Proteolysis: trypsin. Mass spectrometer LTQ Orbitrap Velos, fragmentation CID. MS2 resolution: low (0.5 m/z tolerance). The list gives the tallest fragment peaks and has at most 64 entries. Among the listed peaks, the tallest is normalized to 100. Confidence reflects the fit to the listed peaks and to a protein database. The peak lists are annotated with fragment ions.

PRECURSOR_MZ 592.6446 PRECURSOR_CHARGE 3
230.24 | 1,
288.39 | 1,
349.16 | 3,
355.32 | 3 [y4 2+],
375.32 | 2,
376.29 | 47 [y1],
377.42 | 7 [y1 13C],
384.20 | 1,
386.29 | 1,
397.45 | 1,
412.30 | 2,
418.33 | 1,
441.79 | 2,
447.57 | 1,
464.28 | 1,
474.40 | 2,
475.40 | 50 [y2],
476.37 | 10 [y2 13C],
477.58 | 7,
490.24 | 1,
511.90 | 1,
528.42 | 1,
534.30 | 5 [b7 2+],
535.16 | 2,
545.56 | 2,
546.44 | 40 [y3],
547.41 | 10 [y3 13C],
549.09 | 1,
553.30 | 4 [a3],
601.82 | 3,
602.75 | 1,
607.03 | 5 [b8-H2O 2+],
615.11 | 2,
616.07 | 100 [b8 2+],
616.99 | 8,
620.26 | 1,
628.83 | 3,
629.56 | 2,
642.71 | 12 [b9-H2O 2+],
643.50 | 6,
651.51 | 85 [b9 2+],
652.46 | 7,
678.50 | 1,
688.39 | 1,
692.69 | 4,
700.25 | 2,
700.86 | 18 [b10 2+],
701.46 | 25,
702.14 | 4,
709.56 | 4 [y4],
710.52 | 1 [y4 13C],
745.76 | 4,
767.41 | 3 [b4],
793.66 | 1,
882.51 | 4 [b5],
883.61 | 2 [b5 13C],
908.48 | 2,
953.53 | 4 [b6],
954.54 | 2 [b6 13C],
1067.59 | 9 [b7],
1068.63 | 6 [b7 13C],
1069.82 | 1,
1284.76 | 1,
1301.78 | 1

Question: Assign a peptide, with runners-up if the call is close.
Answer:
1) (+229.16)-MGYWDANYAVK(+229.16) - very strong

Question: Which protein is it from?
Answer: Ribulose bisphosphate carboxylase large chain (PCAL00307_LOCUS749, A0A7S3ZJL7), residues 26 to 36; number of other genes with the same peptide: 1.

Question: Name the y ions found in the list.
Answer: y1, y2, y3 and y4.